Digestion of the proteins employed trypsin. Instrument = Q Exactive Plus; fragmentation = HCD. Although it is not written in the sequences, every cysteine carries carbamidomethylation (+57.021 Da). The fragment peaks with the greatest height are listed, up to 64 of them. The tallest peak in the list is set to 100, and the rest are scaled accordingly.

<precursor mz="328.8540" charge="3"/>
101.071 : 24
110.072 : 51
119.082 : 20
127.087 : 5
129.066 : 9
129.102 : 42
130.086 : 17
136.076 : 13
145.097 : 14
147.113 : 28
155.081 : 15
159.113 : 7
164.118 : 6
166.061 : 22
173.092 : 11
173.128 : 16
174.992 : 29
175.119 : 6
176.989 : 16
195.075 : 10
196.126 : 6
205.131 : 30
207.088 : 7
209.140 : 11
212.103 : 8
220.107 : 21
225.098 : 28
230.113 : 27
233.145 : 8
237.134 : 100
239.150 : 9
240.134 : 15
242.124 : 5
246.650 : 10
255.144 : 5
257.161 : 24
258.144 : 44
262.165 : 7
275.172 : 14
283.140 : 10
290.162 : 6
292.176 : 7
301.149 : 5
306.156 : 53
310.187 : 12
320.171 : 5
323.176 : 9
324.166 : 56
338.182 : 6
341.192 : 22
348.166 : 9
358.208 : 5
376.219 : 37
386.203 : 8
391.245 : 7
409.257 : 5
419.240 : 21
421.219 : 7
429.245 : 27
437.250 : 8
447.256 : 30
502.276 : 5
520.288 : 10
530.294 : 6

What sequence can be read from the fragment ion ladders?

The precursor ion (m/z 328.8540, charge 3+) has a neutral mass of 983.540 Da.

y series, C-terminal end first, starting from the mass of water plus a proton (19.018):
y1 147.113: +128.095 = K
y2 275.172: +128.059 = Q
y3 376.219: +101.047 = T
y4 447.256: +71.037 = A
Step from the final y ion to the whole peptide (MH+): 537.29 = an unread stretch

Reading from the N-terminal end, the b series starts at a proton (1.007):
b2 237.134: +236.127 = a gap, perhaps H + V
b3 324.166: +87.032 = S
b4 437.250: +113.084 = L/I

The complement of y 447.256 lies 101.05 from b 437.250: T

Sequence with mass gaps: (236.127 Da)SLTATQK. L = Leu or Ile.

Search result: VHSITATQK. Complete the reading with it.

236.127 = VH (calculated 236.127)
Calculated mass 983.540 Da; observed 983.540 Da.

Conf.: 99%
Ion assignments: imm(Q) = 101.071, imm(H) = 110.072, y1-H2O = 129.102, y1-NH3 = 130.086, internal TA-CO = 145.097, y1 = 147.113, internal TA-H2O = 155.081, internal TA = 173.092, internal HS-H2O = 207.088, a2 = 209.140, internal TQ-H2O = 212.103, internal HS = 225.098, internal TQ = 230.113, b2 = 237.134, y2-H2O = 257.161, y2-NH3 = 258.144, y2 = 275.172, internal ATQ-H2O = 283.140, internal ATQ = 301.149, b3-H2O = 306.156, internal HSI-H2O = 320.171, p-NH3(3+) = 323.176, b3 = 324.166, internal HSI = 338.182, y3-H2O = 358.208, y3 = 376.219, a4 = 409.257, b4-H2O = 419.240, y4-H2O = 429.245, b4 = 437.250, y4 = 447.256, b5-H2O = 520.288, y5-H2O = 530.294